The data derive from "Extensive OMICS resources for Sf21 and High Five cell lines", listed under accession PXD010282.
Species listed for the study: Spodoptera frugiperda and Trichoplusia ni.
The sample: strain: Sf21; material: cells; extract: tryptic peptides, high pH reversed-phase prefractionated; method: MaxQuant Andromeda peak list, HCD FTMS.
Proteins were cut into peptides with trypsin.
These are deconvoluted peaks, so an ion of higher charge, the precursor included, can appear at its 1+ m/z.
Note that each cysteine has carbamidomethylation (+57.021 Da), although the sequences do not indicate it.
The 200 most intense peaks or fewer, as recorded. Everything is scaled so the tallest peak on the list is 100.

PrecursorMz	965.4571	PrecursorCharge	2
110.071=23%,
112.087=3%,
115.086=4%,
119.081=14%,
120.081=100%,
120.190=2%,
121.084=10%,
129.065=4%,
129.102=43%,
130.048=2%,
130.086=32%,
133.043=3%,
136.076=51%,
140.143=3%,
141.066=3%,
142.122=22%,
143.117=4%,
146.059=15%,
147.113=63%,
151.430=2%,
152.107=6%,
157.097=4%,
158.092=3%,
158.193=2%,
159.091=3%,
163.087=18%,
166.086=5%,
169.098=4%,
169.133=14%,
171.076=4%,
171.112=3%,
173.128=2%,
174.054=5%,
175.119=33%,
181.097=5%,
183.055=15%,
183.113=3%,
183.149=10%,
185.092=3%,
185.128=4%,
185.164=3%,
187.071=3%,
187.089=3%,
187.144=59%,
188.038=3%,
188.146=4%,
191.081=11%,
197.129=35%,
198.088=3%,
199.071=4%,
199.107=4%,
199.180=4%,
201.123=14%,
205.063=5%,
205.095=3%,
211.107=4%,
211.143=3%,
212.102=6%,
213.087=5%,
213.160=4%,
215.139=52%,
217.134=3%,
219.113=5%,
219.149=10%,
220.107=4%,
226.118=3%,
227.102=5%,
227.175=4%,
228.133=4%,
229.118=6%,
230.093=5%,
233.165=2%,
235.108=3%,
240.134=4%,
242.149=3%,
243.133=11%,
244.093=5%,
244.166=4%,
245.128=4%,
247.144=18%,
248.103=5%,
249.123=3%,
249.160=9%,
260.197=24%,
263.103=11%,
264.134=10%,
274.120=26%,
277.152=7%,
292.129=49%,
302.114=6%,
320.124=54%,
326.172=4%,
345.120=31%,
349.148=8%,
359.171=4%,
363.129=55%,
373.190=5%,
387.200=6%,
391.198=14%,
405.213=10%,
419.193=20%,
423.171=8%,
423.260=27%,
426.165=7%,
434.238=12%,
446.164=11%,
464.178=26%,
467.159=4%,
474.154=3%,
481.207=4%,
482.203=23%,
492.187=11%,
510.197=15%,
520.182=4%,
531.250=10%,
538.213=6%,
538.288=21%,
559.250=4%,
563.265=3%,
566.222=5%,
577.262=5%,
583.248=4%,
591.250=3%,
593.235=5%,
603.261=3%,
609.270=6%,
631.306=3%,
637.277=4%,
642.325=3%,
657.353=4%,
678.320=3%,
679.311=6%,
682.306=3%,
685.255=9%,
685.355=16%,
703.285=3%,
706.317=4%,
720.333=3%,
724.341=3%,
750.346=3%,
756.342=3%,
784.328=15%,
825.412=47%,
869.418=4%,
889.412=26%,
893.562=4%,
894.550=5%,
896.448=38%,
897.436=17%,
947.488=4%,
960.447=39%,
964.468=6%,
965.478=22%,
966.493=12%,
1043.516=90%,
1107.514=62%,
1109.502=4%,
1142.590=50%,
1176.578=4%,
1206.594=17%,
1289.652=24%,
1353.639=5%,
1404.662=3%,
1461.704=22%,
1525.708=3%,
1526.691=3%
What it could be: {"LTW[Trp->Kynurenin]GDFVFAGM[Oxidation]FDYLK": 0.50, "LTW[Trp->Kynurenin]GDFVFAGM[Oxidation]FDYIK": 0.40}
Neutral mass: 1928.900 Da
Peak assignments under the best match: y1 +K (147.113) | y2 +L (260.197) | y3 +Y (423.260) | y4 +D (538.288) | y5 +F (685.355) | y7 +GM[Oxidation] (889.412) | y8 +A (960.447) | y9 +F (1107.514) | y10 +V (1206.594) | y13 +GDF (1525.708) | b2 +LT (215.139) | b3 +W[Trp->Kynurenin] (405.213) | b5 +GD (577.262) | y1-18 (129.102) | y1-17 (130.086) | y7-64 (825.412) | y8-64 (896.448) | y9-64 (1043.516) | y10-64 (1142.590) | y11-64 (1289.652) | y13-64 (1461.704) | b2-18 (197.129) | b3-18 (387.200) | b5-18 (559.250) | b6-18 (706.317) | a2 (187.144) | internal GDF (320.124) | internal TW[Trp->Kynurenin]G (349.148) | internal W[Trp->Kynurenin]GD (363.129) | internal GDFV (419.193) | internal FAGM[Oxidation] (423.171) | internal FDY (426.165) | internal TW[Trp->Kynurenin]GD (464.178) | internal GM[Oxidation]FD (467.159) | internal W[Trp->Kynurenin]GDF (510.197) | imm. F (120.081) | imm. Y (136.076) | imm. W (159.091) | imm. F+i (121.084) | a2+i (188.146)